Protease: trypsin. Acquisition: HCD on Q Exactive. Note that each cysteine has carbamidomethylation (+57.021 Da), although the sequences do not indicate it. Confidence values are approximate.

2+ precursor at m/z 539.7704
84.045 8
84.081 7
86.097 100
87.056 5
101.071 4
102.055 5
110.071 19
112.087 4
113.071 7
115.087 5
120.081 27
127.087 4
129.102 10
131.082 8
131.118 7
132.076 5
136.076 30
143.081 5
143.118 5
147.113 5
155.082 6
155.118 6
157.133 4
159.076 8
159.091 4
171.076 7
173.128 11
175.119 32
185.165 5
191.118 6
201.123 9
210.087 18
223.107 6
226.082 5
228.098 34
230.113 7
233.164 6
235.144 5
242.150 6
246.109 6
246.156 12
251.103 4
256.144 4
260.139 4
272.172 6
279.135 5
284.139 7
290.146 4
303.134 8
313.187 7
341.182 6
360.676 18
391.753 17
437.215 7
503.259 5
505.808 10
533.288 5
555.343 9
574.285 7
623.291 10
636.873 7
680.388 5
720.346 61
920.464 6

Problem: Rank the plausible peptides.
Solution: {"ASSLPWFDR": 0.99}

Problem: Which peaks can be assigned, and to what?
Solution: y1 (175.119), y2 (290.146), y3 (437.215), y4 (623.291), y5 (720.346), y5^2+ (360.676), y7 (920.464), b2 (159.076), b3 (246.109), b3-H2O (228.098), b4-H2O (341.182), a2 (131.082), int(SL-CO) (173.128), int(SL) (201.123), int(PW-CO) (256.144), int(PW) (284.139), imm. L/I (86.097), imm. R-NH3 (112.087), imm. F (120.081), imm. W (159.091)

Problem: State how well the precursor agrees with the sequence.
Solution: Expected m/z 539.7694; deviation +1.8 ppm.

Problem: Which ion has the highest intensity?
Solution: m/z 86.097 = imm. L/I; the immonium ion of leucine or isoleucine.